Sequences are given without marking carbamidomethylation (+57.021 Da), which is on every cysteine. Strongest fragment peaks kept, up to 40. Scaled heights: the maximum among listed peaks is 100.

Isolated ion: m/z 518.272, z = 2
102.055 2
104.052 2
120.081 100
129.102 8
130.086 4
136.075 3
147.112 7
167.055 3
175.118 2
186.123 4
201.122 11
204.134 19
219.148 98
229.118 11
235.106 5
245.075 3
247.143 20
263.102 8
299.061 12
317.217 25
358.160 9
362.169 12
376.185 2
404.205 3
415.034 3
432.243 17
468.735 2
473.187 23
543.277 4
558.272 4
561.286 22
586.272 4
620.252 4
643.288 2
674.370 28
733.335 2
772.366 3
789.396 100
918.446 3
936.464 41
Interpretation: VFDIEDLGK
Posterior probability: 99%
Other possibilities: none in contention
PTMs: none; Chemical formula: C47H74N10O16; Monoisotopic mass: 1034.5284 Da; Explained intensity: 93%; Bond coverage: 8 of 8; Measured neutral mass: 1034.529 Da
Fragment annotation: 147.112 y1, 204.134 y2, 317.217 y3, 432.243 y4, 561.286 y5, 674.370 y6, 789.396 y7, 936.464 y8, 468.735 y8^2, 247.143 b2, 362.169 b3, 129.102 y1-18, 130.086 y1-17, 186.123 y2-18, 543.277 y5-18, 772.366 y7-17, 918.446 y8-18, 219.148 a2, 201.122 int. DI-28, 229.118 int. DI, 235.106 int. FD-28, 245.075 int. ED, 263.102 int. FD, 358.160 int. DIE, 376.185 int. FDI, 473.187 int. DIED, 102.055 immonium E, 120.081 immonium F

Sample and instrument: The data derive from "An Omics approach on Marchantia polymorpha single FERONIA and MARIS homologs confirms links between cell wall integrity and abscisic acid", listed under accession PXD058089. organism=Marchantia polymorpha. Experimental condition: run type: fraction series; material: thallus with rhizoids; pooled conditions: Tak-1, Tak-2, Mpfer-1, Mpmri-1; extract: strong cation exchange fractionation; fraction: SCX fraction 5. The protease used was trypsin. Instrument: Q Exactive Plus, HCD.